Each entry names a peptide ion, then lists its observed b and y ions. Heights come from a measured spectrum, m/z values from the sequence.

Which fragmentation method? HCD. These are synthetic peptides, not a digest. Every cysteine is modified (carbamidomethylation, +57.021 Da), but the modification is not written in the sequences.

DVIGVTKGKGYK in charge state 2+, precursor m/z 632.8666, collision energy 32
(147.113, 16) <y1>
(215.103, 55) <b2>
(310.176, 7) <y2>
(328.187, 8) <b3>
(357.213, 2) <b7^2>
(367.198, 12) <y3>
(385.208, 24) <b4>
(391.232, 4) <y7^2>
(440.766, 5) <y8^2>
(469.277, 28) <y9^2>
(484.277, 4) <b5>
(495.293, 6) <y4>
(525.819, 55) <y10^2>
(552.314, 33) <y5>
(575.353, 5) <y11^2>
(585.324, 2) <b6>
(680.409, 16) <y6>
(770.441, 2) <b8>
(781.457, 54) <y7>
(880.525, 16) <y8>
(898.536, 2) <b9>
(937.547, 100) <y9>
(1050.631, 32) <y10>
(1118.620, 3) <b11>

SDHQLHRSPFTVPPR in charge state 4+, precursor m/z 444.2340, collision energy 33
(175.119, 36) <y1>
(185.116, 12) <y3^2>
(203.066, 2) <b2>
(272.172, 21) <y2>
(321.158, 2) <b8^3>
(340.125, 5) <b3>
(369.224, 100) <y3>
(436.214, 2) <b11^3>
(437.718, 6) <b7^2>
(468.184, 7) <b4>
(468.293, 9) <y4>
(481.234, 15) <b8^2>
(529.760, 6) <b9^2>
(569.341, 7) <y5>
(581.268, 6) <b5>
(597.331, 3) <y10^2>
(603.294, 28) <b10^2>
(653.818, 6) <b11^2>
(717.902, 1) <y12^2>
(718.327, 2) <b6>
(874.428, 2) <b7>
(961.460, 3) <b8>

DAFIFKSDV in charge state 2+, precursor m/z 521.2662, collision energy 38
(118.086, 15) <y1>
(187.071, 73) <b2>
(233.113, 7) <y2>
(320.145, 6) <y3>
(334.140, 49) <b3>
(354.700, 1) <y6^2>
(447.224, 4) <b4>
(448.240, 96) <y4>
(594.292, 1) <b5>
(595.309, 100) <y5>
(708.393, 27) <y6>
(809.419, 1) <b7>
(855.461, 4) <y7>

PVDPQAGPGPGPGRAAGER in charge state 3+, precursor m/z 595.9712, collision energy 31
(175.119, 2) <y1>
(197.128, 11) <b2>
(312.155, 30) <b3>
(407.220, 1) <y8^2>
(409.208, 1) <b4>
(484.257, 2) <y10^2>
(503.257, 1) <y5>
(512.768, 1) <y11^2>
(537.267, 1) <b5>
(561.294, 8) <y12^2>
(589.805, 21) <y13^2>
(608.304, 2) <b6>
(625.323, 18) <y14^2>
(665.325, 1) <b7>
(689.353, 7) <y15^2>
(737.879, 100) <y16^2>
(795.393, 38) <y17^2>
(844.927, 7) <y18^2>

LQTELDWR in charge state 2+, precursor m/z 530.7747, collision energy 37
(175.119, 12) <y1>
(242.150, 14) <b2>
(295.158, 1) <y4^2>
(343.198, 2) <b3>
(361.198, 100) <y2>
(410.203, 1) <y6^2>
(472.240, 1) <b4>
(476.225, 7) <y3>
(589.309, 10) <y4>
(700.351, 2) <b6>
(718.352, 8) <y5>
(819.400, 35) <y6>
(947.458, 3) <y7>

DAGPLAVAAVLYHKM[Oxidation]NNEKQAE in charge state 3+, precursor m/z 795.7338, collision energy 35
(148.060, 52) <y1>
(187.071, 100) <b2>
(219.098, 13) <y2>
(244.093, 49) <b3>
(341.146, 65) <b4>
(347.156, 38) <y3>
(454.230, 44) <b5>
(475.251, 51) <y4>
(525.267, 51) <b6>
(554.259, 7) <y9^2>
(604.294, 12) <y5>
(622.788, 18) <y10^2>
(624.335, 12) <b7>
(695.372, 3) <b8>
(704.320, 21) <y11^2>
(718.337, 9) <y6>
(760.862, 26) <y12^2>
(766.409, 8) <b9>
(810.396, 23) <y13^2>
(832.380, 14) <y7>
(834.432, 9) <b16^2>
(845.914, 35) <y14^2>
(881.433, 83) <y15^2>
(930.967, 64) <y16^2>
(966.486, 59) <y17^2>
(979.415, 11) <y8>
(1023.028, 14) <y18^2>
(1071.554, 9) <y19^2>
(1107.510, 21) <y9>
(1244.569, 17) <y10>
(1407.632, 6) <y11>

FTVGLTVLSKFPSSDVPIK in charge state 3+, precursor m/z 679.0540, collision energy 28
(147.113, 19) <y1>
(249.123, 49) <b2>
(260.197, 12) <y2>
(357.250, 39) <y3>
(405.213, 8) <b4>
(421.735, 12) <y8^2>
(456.318, 22) <y4>
(495.269, 5) <y9^2>
(518.297, 3) <b5>
(602.832, 9) <y11^2>
(619.345, 3) <b6>
(658.377, 5) <y6>
(659.374, 19) <y12^2>
(708.909, 15) <y13^2>
(745.409, 9) <y7>
(759.432, 34) <y14^2>
(815.974, 12) <y15^2>
(842.462, 55) <y8>
(844.485, 82) <y16^2>
(894.019, 100) <y17^2>
(918.529, 15) <b9>
(944.543, 23) <y18^2>
(989.530, 23) <y9>
(1117.625, 6) <y10>
(1193.693, 4) <b11>
(1204.657, 12) <y11>
(1317.741, 7) <y12>

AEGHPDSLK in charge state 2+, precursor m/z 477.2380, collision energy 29
(147.113, 28) <y1>
(201.087, 18) <b2>
(258.108, 4) <b3>
(260.197, 4) <y2>
(347.229, 16) <y3>
(348.687, 10) <y6^2>
(377.198, 31) <y7^2>
(395.167, 28) <b4>
(441.719, 15) <y8^2>
(462.256, 4) <y4>
(492.220, 1) <b5>
(559.309, 100) <y5>
(607.247, 10) <b6>
(694.279, 7) <b7>
(696.367, 5) <y6>
(753.389, 35) <y7>
(807.363, 9) <b8>
(882.432, 4) <y8>

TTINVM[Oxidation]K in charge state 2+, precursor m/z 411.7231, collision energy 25
(147.113, 20) <y1>
(203.103, 44) <b2>
(294.148, 9) <y2>
(310.675, 7) <y5^2>
(361.199, 7) <y6^2>
(507.260, 36) <y4>
(620.344, 100) <y5>
(721.391, 15) <y6>

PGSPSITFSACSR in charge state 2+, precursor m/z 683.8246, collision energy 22
(155.081, 18) <b2>
(175.119, 4) <y1>
(242.114, 61) <b3>
(262.151, 4) <y2>
(339.166, 5) <b4>
(422.182, 6) <y3>
(426.198, 10) <b5>
(493.219, 10) <y4>
(539.282, 22) <b6>
(563.271, 100) <y10^2>
(580.251, 22) <y5>
(606.788, 33) <y11^2>
(635.298, 7) <y12^2>
(640.330, 12) <b7>
(727.319, 27) <y6>
(828.367, 56) <y7>
(941.451, 13) <y8>
(1028.483, 10) <y9>
(1125.536, 49) <y10>
(1212.568, 6) <y11>
(1269.589, 10) <y12>

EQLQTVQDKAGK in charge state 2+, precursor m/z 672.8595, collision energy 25
(147.113, 6) <y1>
(204.134, 30) <y2>
(258.108, 83) <b2>
(275.171, 22) <y3>
(371.193, 27) <b3>
(403.266, 38) <y4>
(487.767, 15) <y9^2>
(499.251, 14) <b4>
(518.293, 23) <y5>
(544.309, 92) <y10^2>
(600.299, 14) <b5>
(608.338, 31) <y11^2>
(646.352, 51) <y6>
(699.367, 13) <b6>
(745.420, 41) <y7>
(846.468, 100) <y8>
(942.453, 11) <b8>
(974.527, 68) <y9>
(1070.548, 6) <b9>
(1087.611, 81) <y10>
(1141.585, 16) <b10>
(1198.606, 15) <b11>

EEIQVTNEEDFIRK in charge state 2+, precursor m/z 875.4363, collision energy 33
(147.113, 2) <y1>
(259.092, 68) <b2>
(303.214, 9) <y2>
(372.177, 17) <b3>
(416.298, 4) <y3>
(500.235, 14) <b4>
(563.366, 25) <y4>
(576.288, 5) <y9^2>
(599.304, 4) <b5>
(625.822, 4) <y10^2>
(678.393, 11) <y5>
(689.852, 6) <y11^2>
(746.394, 6) <y12^2>
(807.436, 15) <y6>
(810.915, 1) <y13^2>
(936.479, 15) <y7>
(1050.521, 28) <y8>
(1151.569, 100) <y9>
(1250.638, 53) <y10>
(1378.696, 25) <y11>
(1491.780, 4) <y12>

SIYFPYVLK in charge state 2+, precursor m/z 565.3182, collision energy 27
(147.113, 1) <y1>
(201.123, 27) <b2>
(260.197, 2) <y2>
(310.194, 2) <y5^2>
(359.265, 2) <y3>
(364.187, 10) <b3>
(383.729, 1) <y6^2>
(465.260, 4) <y7^2>
(511.255, 1) <b4>
(522.329, 1) <y4>
(619.381, 46) <y5>
(766.450, 31) <y6>
(929.513, 100) <y7>

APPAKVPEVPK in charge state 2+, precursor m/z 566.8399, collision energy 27
(147.113, 4) <y1>
(169.097, 48) <b2>
(244.166, 43) <y2>
(266.150, 5) <b3>
(337.187, 6) <b4>
(343.234, 6) <y3>
(398.750, 1) <y7^2>
(434.269, 1) <y8^2>
(465.282, 4) <b5>
(472.277, 7) <y4>
(482.795, 37) <y9^2>
(493.787, 1) <b10^2>
(531.321, 92) <y10^2>
(564.350, 11) <b6>
(569.329, 17) <y5>
(668.398, 10) <y6>
(790.446, 5) <b8>
(796.493, 8) <y7>
(867.530, 8) <y8>
(889.514, 26) <b9>
(964.583, 100) <y9>
(1061.635, 1) <y10>